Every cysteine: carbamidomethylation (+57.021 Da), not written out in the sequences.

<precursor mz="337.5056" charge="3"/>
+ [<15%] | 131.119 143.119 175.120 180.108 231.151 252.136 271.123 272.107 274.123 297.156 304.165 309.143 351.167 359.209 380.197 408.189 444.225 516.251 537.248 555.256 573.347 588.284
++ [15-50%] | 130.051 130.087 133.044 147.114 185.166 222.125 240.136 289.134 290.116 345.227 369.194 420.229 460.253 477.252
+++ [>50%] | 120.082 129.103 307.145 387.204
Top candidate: EKFEGLCK - 0.99
Modified residues: only the fixed ones
Theoretical neutral mass: 1009.4903 Da
Intensity explained: 62%
Backbone bonds with an ion: 4 of 7
Matched peaks:
* 307.15 = y2
* 129.10 = y1-H2O
* 120.08 = F immonium
* 387.20 = b3-H2O
* 240.14 = b2-H2O
* 133.04 = C(cam) immonium
* 477.25 = y4
* 147.11 = y1
* 289.13 = y2-H2O
* 130.09 = y1-NH3
* 290.12 = y2-NH3
* 420.23 = y3
* 588.28 = y5-H2O
* 274.12 = int LC
* 516.25 = b4-H2O

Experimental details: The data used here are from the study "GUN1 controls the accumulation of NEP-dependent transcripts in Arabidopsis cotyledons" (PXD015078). Origin (species): Arabidopsis thaliana. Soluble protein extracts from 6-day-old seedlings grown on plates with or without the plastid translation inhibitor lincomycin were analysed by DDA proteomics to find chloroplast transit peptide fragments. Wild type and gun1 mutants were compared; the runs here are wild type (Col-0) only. Conditions of this sample: strain: Col-0; genotype: wild type; material: seedlings (cotyledons); treatment: lincomycin; time: 6 days after sowing; extract: soluble protein fraction. Digestion was done with trypsin. The peptides were measured on Q Exactive.